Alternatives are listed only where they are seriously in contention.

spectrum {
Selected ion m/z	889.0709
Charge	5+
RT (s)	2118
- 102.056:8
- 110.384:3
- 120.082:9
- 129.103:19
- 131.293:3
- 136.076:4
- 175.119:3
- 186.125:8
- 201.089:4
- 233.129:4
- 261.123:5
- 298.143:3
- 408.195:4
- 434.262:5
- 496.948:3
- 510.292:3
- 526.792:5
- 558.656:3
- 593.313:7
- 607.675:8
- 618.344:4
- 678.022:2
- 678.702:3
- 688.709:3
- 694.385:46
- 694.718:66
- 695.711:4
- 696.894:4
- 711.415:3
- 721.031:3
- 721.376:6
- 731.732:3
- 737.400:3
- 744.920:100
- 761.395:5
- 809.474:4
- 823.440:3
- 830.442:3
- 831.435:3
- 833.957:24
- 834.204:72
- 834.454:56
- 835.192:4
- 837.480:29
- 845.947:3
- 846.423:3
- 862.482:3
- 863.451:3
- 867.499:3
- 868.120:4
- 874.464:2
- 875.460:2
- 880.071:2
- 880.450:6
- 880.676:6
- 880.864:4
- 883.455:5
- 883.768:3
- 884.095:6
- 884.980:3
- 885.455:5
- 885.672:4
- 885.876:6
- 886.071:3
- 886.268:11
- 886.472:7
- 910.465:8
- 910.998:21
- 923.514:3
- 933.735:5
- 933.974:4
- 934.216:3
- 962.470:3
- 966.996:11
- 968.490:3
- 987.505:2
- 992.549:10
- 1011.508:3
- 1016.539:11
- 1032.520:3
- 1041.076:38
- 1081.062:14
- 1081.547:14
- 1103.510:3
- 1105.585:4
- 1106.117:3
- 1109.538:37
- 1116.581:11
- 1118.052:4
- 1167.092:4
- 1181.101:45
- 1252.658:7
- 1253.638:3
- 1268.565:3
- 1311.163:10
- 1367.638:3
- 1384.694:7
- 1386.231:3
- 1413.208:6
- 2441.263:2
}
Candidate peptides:
* MRESLTIYDPASRGIELVEAEPYFGKPGVPGVDRPPTQLR, 90%
Modified residues: none
Formula: C198H314N54O60S
Theoretical neutral mass: 4440.2900 Da
Explained intensity: 64%
Backbone bonds with an ion: 18 of 39
From protein: 2-oxoglutarate ferredoxin oxidoreductase subunit alpha (SAMN02745219_02100, A0A1M6HUB1)
Location: 182-221
Fragment annotation: y1 = 175.12; y6 = 711.42; y7 = 867.50; y7++ = 434.26; y11++ = 618.34; y14++ = 744.92; y14+++ = 496.95; y16++ = 837.48; y16+++ = 558.66; y17++ = 911.00; y17+++ = 607.68; y18++ = 992.55; y19++ = 1041.08; y19+++ = 694.39; y20++ = 1105.59; y20+++ = 737.40; b7 = 831.44; b9 = 1109.54; b15++ = 845.95; b16++ = 910.47; b17++ = 967.00; b18++ = 1016.54; b18+++ = 678.02; b19++ = 1081.06; b19+++ = 721.03; b20++ = 1116.58; b21++ = 1181.10; b23++ = 1311.16; b24++ = 1384.69; b25++ = 1413.21; a9 = 1081.55; precursor-H2O^5 = 885.46; precursor-NH3^5 = 885.67; int(GK) = 186.13; int(EA) = 201.09; int(PY-CO) = 233.13; int(PY) = 261.12; int(AEP) = 298.14; int(PYF) = 408.20; int(PYFGK) = 593.31; E immonium = 102.06; F immonium = 120.08; Y immonium = 136.08; y19+++ M+1 = 694.72; precursor-NH3^5 M+1 = 885.88; precursor-NH3^5 M+2 = 886.07; precursor-NH3^5 M+3 = 886.27

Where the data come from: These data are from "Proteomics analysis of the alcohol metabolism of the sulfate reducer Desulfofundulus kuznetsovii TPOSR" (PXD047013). The material is from Desulfofundulus sp. TPOSR. Recorded for this sample: strain: TPOSR (DSM 110707); genome: GCF_011393055.1; material: cells; treatment: lactate (20 mM) as electron donor; time: mid-exponential phase. The protein sample was treated with trypsin for digestion. MS/MS on Orbitrap Exploris 480, fragmentation by HCD.